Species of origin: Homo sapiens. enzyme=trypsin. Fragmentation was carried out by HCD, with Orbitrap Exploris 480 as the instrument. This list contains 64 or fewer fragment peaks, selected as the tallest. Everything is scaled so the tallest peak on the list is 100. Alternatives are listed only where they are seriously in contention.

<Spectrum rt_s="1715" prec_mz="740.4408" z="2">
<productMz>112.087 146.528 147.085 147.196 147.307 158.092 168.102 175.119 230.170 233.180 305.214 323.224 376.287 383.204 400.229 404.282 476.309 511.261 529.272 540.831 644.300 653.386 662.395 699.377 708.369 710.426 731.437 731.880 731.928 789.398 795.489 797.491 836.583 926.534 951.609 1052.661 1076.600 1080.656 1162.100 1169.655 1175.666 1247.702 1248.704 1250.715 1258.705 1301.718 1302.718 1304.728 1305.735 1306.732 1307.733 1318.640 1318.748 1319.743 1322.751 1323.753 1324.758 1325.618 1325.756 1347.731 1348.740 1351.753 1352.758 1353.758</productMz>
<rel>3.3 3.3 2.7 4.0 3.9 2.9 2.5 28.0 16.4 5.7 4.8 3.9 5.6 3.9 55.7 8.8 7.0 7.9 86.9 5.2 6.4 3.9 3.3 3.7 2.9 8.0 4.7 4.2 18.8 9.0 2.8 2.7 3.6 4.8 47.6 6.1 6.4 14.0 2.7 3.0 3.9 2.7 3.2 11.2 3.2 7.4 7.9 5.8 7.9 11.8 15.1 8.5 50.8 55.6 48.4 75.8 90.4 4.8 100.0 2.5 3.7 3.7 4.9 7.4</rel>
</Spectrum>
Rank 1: (tmtpro)-VK(tmtpro)DEPQR - 0.95
PTMs: a TMTpro tag on the N-terminus and a TMTpro tag on K2
Theoretical neutral mass: 1478.8702 Da
Mass error: -2.1 ppm
Intensity explained: 34%
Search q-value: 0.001
Precursor neutral mass: 1478.867 Da
Explained peaks:
ion	m/z
y4+	529.27
y3+	400.23
b3+	951.61
y1+	175.12
precursor-NH3++	731.93
b4+	1080.66
b1+	404.28
y4-H2O+	511.26
y6+	1076.60
y5+	644.30
a4+	1052.66
a1+	376.29
b4++	540.83
intact tag	305.21
precursor-H2O++	731.44
b6++	653.39
y3-NH3+	383.20
b2+	836.58
imm(R-NH3)	112.09
y1-NH3+	158.09